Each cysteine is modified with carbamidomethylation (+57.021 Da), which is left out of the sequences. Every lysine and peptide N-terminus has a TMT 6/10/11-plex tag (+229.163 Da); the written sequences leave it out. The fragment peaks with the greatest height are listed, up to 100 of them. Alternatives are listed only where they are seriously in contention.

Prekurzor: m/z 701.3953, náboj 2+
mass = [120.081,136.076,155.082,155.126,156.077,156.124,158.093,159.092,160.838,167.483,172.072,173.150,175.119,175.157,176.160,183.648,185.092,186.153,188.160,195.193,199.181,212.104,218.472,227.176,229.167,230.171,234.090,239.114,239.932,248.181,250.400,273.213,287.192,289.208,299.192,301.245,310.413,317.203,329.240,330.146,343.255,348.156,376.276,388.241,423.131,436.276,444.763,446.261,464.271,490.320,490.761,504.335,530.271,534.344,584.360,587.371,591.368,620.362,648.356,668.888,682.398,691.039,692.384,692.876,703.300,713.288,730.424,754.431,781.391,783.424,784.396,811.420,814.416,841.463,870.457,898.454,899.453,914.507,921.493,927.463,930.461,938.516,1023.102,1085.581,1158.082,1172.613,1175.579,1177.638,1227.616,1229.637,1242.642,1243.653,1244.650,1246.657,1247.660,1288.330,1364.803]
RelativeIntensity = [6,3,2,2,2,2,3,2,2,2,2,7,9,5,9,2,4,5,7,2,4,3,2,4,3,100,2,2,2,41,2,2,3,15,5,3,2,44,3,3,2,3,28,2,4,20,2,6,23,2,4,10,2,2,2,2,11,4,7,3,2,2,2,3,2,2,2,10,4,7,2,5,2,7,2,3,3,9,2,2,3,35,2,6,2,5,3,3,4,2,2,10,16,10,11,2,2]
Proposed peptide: SFPSYSQK
How sure: secure, 99%
Elemental formula: C59[13C]8H102N12[15N]2O18 | Monoisotopic mass: 1400.7706 Da | Intensity explained: 56% | Bonds covered: 7 of 7 | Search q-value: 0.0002 | From protein: DNA topoisomerase 2-beta (Top2b, Q64511) | Position in protein: 1436-1443 | Specificity: one end was not made by the enzyme | Residues the ladder does not order: none
Interpreted peaks: 120.081 [imm. F] | 136.076 [imm. Y] | 230.171 [whole tag] | 289.208 [a(1)] | 317.203 [b(1)] | 330.146 [int(PSY-H2O)] | 348.156 [int(PSY)] | 376.276 [y(1)] | 436.276 [a(2)] | 446.261 [b(2)-H2O] | 464.271 [b(2)] | 504.335 [y(2)] | 591.368 [y(3)] | 620.362 [a(4)] | 648.356 [b(4)] | 692.384 [precursor-H2O^2] | 692.876 [precursor-NH3^2] | 754.431 [y(4)] | 783.424 [a(5)] | 811.420 [b(5)] | 841.463 [y(5)] | 870.457 [a(6)] | 898.454 [b(6)] | 899.453 [b(6) isotope] | 921.493 [y(6)-NH3] | 938.516 [y(6)] | 1085.581 [y(7)]

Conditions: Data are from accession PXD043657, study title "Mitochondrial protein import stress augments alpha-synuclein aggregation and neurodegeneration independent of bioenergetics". The specimen is from Mus musculus. Sample conditions: material: spinal cord, Triton X-100 insoluble fraction; extract: 0.5% Triton X-100 insoluble fraction. The proteins had been digested by trypsin. The experiment used Orbitrap Fusion Lumos as its mass spectrometer.